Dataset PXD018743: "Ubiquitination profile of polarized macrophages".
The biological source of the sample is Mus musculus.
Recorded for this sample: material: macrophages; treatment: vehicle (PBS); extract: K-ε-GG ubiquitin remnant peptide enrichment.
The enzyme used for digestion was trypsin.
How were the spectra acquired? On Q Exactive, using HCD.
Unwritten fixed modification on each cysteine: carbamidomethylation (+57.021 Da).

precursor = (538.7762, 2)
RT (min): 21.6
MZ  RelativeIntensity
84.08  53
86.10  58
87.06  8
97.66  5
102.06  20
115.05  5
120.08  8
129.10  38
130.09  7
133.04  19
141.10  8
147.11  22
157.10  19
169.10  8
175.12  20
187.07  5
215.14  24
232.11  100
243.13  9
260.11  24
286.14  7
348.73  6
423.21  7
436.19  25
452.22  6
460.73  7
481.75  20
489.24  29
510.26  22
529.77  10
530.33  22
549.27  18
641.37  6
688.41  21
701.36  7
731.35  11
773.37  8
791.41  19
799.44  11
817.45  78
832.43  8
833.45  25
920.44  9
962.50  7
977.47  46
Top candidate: VGEK[+114.0429]LCEK (0.99)
Modifications: a diglycine remnant of ubiquitin on K4; Elemental formula: C44H77N13O16S; Precursor error: +4.3 ppm; Intensity explained: 48%; Bonds covered: 6 of 7; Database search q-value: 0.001; Taxon: Mus musculus; Observed mass: 1075.538 Da
Identified fragments:
84.08 imm(K-NH3)
86.10 imm(L/I)
102.06 imm(E)
129.10 a2+
130.09 y1-NH3+
133.04 imm(C(cam))
147.11 y1+
157.10 b2+
286.14 b3+
436.19 y3+
460.73 y6++
489.24 y7++
510.26 b4-H2O+
529.77 parent-H2O++
549.27 y4+
641.37 b5+
791.41 y5+
920.44 y6+
977.47 y7+